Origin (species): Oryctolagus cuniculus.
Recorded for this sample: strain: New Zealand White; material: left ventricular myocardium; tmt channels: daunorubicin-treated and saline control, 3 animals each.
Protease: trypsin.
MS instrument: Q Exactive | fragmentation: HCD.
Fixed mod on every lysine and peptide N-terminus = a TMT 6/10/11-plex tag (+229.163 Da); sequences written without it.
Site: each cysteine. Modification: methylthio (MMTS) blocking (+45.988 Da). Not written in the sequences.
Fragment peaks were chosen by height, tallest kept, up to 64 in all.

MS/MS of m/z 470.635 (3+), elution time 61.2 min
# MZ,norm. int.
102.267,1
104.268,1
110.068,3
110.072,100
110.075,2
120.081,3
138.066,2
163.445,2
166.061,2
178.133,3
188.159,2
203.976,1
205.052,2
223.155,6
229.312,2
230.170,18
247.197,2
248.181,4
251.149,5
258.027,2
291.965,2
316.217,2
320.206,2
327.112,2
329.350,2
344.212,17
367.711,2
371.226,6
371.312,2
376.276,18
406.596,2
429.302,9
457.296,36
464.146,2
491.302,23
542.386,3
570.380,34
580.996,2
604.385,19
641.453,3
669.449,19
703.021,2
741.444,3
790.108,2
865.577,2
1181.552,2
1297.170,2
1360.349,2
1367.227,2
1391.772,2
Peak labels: y1 at 376.276 | y2 at 491.302 | y3 at 604.385 | y4 at 741.444 | y4++ at 371.226 | b1 at 344.212 | b2 at 457.296 | b3 at 570.380 | b4 at 669.449 | a1 at 316.217 | a2 at 429.302 | a3 at 542.386 | a4 at 641.453 | int. HL-CO at 223.155 | int. HL at 251.149 | immonium H at 110.072 | whole tag at 230.170
Assignment: NLLVHLDK - confident, 99%
Modifications: only the fixed ones
Elemental formula: C59[13C]8H114N14[15N]2O16
Monoisotopic mass: 1408.8808 Da
Cleavages seen: 7 of 7
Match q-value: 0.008
Source protein: GB1/RHD3-type G domain-containing protein (LOC100347754, G1SKC9)
Location: 272-279
Taxon: Oryctolagus cuniculus